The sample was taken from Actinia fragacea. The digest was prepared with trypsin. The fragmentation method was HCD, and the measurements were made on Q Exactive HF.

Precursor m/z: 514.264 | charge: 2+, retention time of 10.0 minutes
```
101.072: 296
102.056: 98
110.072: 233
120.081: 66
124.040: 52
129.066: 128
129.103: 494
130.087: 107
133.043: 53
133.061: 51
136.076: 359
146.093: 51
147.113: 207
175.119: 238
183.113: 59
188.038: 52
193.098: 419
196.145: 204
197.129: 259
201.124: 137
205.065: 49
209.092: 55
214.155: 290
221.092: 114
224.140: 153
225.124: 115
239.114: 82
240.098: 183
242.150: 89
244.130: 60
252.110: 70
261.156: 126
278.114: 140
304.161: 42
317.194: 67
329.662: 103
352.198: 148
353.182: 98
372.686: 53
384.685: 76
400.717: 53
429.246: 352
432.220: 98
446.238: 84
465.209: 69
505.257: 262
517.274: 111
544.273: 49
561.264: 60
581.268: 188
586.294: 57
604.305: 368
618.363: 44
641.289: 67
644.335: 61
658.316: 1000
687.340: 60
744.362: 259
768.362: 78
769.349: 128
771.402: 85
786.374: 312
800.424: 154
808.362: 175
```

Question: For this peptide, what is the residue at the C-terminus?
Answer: Lysine, written K.

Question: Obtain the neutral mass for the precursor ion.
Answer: Subtract 1.00728 from the m/z and multiply the result by 2: 1026.513 Da.

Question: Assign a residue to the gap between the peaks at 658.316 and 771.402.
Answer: They sit 113.086 apart, and that matches leucine or isoleucine (L/I) (residue mass 113.084).

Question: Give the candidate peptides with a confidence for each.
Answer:
* QQLNDPANK [99%]

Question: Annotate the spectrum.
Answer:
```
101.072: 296 a1
102.056: 98 none
110.072: 233 none
120.081: 66 none
124.040: 52 none
129.066: 128 none
129.103: 494 y1-H2O
130.087: 107 y1-NH3
133.043: 53 none
133.061: 51 none
136.076: 359 none
146.093: 51 none
147.113: 207 y1
175.119: 238 none
183.113: 59 none
188.038: 52 none
193.098: 419 none
196.145: 204 none
197.129: 259 none
201.124: 137 none
205.065: 49 none
209.092: 55 none
214.155: 290 none
221.092: 114 none
224.140: 153 none
225.124: 115 none
239.114: 82 b2-H2O
240.098: 183 b2-NH3
242.150: 89 none
244.130: 60 y2-NH3
252.110: 70 none
261.156: 126 y2
278.114: 140 none
304.161: 42 none
317.194: 67 none
329.662: 103 y6 2+
352.198: 148 b3-H2O
353.182: 98 b3-NH3
372.686: 53 none
384.685: 76 none
400.717: 53 none
429.246: 352 y4
432.220: 98 none
446.238: 84 none
465.209: 69 none
505.257: 262 p-H2O 2+
517.274: 111 none
544.273: 49 y5
561.264: 60 none
581.268: 188 b5-H2O
586.294: 57 none
604.305: 368 none
618.363: 44 none
641.289: 67 y6-NH3
644.335: 61 none
658.316: 1000 y6
687.340: 60 none
744.362: 259 none
768.362: 78 none
769.349: 128 none
771.402: 85 y7
786.374: 312 none
800.424: 154 none
808.362: 175 none
```
Apparently also in the isolation window: GYGM[Oxidation]SAEAAR, charge 2, m/z 514.73; its peaks: 175.119 = y1 | 221.092 = b2 | 278.114 = b3 | 317.194 = y3 | 446.238 = y4 | 517.274 = y5 | 604.305 = y6 | 808.362 = y8